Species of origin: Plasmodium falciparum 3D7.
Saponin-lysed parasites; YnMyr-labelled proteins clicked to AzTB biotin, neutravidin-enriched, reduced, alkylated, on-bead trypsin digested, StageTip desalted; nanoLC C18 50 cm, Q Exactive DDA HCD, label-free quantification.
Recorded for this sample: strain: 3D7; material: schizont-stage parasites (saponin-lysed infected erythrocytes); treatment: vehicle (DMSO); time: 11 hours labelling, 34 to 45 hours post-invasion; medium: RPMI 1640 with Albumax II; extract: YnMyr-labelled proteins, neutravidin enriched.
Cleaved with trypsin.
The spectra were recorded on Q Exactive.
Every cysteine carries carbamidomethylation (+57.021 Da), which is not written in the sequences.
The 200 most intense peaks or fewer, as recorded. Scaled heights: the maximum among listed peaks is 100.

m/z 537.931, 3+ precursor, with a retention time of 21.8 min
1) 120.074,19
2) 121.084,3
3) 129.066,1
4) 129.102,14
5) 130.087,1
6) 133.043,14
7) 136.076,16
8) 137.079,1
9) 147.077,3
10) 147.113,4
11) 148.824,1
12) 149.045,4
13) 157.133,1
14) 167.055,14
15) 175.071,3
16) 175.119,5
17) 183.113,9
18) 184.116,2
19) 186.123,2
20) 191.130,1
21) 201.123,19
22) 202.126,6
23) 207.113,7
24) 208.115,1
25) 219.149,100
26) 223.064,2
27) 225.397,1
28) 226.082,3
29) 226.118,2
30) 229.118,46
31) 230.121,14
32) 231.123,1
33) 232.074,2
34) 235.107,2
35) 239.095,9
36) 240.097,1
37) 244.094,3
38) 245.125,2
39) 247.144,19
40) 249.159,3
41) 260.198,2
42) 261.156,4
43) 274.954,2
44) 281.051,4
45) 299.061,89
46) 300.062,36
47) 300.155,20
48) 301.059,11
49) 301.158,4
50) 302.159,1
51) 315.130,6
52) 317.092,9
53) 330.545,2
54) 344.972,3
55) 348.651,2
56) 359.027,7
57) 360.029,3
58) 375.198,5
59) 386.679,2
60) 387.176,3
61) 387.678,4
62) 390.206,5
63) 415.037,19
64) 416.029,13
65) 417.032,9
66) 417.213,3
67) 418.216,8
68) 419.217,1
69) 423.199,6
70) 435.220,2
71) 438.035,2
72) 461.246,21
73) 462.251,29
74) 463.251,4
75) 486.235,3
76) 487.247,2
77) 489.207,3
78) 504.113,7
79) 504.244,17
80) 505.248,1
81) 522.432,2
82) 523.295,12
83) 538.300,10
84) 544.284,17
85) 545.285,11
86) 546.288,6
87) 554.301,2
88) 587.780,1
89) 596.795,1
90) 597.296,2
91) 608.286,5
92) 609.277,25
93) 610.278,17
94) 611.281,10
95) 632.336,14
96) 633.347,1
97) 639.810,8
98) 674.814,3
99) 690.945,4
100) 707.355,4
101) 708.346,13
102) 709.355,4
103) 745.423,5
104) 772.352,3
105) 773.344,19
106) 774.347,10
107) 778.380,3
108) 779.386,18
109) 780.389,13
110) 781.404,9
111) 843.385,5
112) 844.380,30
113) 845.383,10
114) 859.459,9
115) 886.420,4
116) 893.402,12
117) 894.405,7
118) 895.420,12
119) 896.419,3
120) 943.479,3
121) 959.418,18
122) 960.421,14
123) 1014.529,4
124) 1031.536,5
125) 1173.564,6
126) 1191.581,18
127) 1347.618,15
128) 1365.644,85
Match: FVSSCATNLKENNK
Certainty: 99%
Mods: only the fixed ones
Chemical formula: C67H110N20O24S
Monoisotopic mass: 1610.7723 Da
Matched intensity: 27%
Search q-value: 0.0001
Measured neutral mass: 1610.771 Da
Order not shown by the fragments: F1-V2, C5-T7
Peak labels:
mz,ion
129.102,y1-H2O
130.087,y1-NH3
133.043,imm. C(cam)
147.113,y1
219.149,a2
247.144,b2
261.156,y2
375.198,y3
486.235,y4-H2O
504.244,y4
505.248,y4 isotope
587.780,y10-NH3++
632.336,y5
639.810,y11++
674.814,y12-NH3++
745.423,y6
859.459,y7
943.479,y8-NH3
1014.529,y9-NH3
1173.564,y10-H2O
1191.581,y10
1365.644,y12